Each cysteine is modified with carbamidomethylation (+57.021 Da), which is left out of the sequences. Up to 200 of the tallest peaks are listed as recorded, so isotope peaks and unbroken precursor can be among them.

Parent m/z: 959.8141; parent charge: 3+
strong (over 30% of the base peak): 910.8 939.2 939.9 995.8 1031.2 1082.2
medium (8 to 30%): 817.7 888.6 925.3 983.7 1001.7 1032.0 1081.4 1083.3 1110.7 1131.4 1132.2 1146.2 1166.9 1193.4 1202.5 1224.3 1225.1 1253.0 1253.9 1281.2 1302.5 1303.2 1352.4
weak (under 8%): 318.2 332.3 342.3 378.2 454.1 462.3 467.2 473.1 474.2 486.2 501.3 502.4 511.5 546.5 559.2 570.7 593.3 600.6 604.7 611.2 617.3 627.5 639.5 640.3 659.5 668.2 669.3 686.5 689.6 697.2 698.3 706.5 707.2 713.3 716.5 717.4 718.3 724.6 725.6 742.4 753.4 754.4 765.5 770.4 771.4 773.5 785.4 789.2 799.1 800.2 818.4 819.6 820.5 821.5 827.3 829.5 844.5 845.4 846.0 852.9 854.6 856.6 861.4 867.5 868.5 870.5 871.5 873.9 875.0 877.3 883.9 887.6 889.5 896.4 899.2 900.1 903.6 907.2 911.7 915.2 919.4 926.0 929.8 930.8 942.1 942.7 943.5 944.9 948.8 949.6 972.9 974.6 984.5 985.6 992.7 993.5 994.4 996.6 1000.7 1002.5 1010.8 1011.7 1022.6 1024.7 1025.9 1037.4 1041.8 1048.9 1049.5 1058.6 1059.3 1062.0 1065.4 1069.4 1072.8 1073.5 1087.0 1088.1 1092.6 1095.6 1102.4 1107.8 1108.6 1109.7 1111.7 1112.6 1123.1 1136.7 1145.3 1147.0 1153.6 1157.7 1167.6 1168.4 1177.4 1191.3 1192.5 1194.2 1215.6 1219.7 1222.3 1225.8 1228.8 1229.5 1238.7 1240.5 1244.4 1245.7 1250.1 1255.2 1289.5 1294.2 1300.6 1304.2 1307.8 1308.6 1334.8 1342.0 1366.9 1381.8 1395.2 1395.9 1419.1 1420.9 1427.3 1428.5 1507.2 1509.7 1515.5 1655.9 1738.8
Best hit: GFLLDAVTALGADGECSNDALQEQVRK (fairly high)
Modifications: only the fixed ones
Chemical formula: C121H197N35O44S
Theoretical neutral mass: 2876.3974 Da
Matched intensity: 31%
Backbone bonds with an ion: 9 of 26
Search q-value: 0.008
Protein: Mitochondrial RNA binding protein (Tb11.01.8620, Q381A0)
Taxon: Trypanosoma brucei
Neutral mass: 2876.420 Da
Order not fixed by the main ion series: G1-L3, A12-K27
Marked peaks: 318.2 = b3+, 617.3 = b6+, 716.5 = b7+, 717.4 = b7+ M+1, 817.7 = y14++ or b8+, 888.6 = b9+, 889.5 = b9+ M+1, 910.8 = y16++, 939.2 = y17++, 983.7 = b10-H2O+, 984.5 = b10-H2O+ M+1, 995.8 = y18++, 1001.7 = b10+, 1002.5 = b10+ M+1, 1031.2 = y19++, 1058.6 = b11+, 1081.4 = y20++, 1131.4 = y21++, 1166.9 = y22++, 1224.3 = y23++

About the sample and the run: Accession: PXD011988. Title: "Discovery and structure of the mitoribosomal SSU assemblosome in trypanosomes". Organism: Trypanosoma brucei brucei TREU927. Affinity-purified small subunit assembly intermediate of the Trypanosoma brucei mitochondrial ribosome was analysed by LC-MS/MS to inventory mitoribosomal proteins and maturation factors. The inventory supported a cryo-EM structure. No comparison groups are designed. Recorded for this sample: strain: TREU927; material: affinity-purified mitoribosomal small subunit assembly intermediate. Digestion: trypsin. Data acquired on LTQ Orbitrap Elite. MS2 resolution: low (0.5 m/z tolerance).